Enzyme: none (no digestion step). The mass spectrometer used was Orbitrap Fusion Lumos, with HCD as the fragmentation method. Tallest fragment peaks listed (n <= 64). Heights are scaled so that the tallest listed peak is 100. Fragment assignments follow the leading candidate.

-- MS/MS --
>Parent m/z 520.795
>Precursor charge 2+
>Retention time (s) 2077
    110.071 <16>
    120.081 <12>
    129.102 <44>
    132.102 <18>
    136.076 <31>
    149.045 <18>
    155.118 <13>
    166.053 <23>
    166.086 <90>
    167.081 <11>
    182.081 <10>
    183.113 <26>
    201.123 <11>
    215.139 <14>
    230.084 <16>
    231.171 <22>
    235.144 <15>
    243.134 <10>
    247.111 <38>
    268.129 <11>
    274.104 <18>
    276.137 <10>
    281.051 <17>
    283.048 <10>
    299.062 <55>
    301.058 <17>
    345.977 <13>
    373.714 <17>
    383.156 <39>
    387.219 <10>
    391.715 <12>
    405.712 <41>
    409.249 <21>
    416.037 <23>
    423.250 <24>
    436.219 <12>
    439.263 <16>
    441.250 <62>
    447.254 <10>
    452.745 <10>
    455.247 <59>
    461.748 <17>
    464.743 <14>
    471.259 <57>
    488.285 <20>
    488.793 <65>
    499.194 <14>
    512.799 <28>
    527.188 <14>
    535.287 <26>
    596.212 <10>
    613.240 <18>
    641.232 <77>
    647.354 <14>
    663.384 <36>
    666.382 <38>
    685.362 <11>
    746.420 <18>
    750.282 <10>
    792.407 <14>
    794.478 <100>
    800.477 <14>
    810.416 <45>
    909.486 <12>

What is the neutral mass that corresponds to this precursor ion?
From (m/z − 1.00728) × 2 we get 1039.575 Da.

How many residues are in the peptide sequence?
It has 9 residues.

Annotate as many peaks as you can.
132.10 is y1 | 136.08 is immonium Y | 183.11 is b2-CH4SO | 231.17 is y2 | 247.11 is b2 | 405.71 is b7 2+ | 436.22 is SGKY internal | 439.26 is y8-CH4SO 2+ | 455.25 is b8 2+ | 471.26 is y8 2+ | 488.79 is precursor-CH4SO 2+ | 647.35 is b6 | 666.38 is y6 | 746.42 is b7-CH4SO | 792.41 is b7-H2O | 794.48 is y7 | 810.42 is b7 | 909.49 is b8

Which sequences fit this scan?
VM(ox)KSGKYVL
Estimated confidence: 0.99

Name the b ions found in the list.
b2, b6, b7 and b8.

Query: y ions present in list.
y1, y2, y6, y7 and y8.